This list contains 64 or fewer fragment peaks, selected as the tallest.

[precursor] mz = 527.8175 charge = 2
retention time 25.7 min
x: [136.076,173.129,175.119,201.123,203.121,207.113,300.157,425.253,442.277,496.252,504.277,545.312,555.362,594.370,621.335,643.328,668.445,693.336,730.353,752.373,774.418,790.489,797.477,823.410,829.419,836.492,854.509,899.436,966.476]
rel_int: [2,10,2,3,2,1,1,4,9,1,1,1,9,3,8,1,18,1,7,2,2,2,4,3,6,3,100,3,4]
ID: TVGEILPAVR, 99%
Formula: C47H83N13O14 | Theoretical neutral mass: 1053.6182 Da | Intensity explained: 75% | Cleavages seen: 5 of 9 | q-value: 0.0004 | Source protein: Prefoldin subunit 2 (PPAR00522_LOCUS16752, A0A7S0VD46) | Precursor neutral mass: 1053.620 Da
Peak identities: y8 854.509; y6 668.445; a2 173.129; y4 442.277; y5 555.362; y4-NH3 425.253; y8-H2O 836.492; b2 201.123; y1 175.119; GEI internal 300.157

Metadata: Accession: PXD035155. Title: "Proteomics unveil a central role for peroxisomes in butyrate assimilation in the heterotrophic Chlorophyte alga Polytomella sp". Origin (species): Polytomella sp. SAG 198.80. Conditions of this sample: strain: SAG 198.80; material: cells; medium: HAP medium with acetate (1 gC/L); time: exponential growth phase. The protein sample was treated with trypsin for digestion. Measured on Q Exactive HF.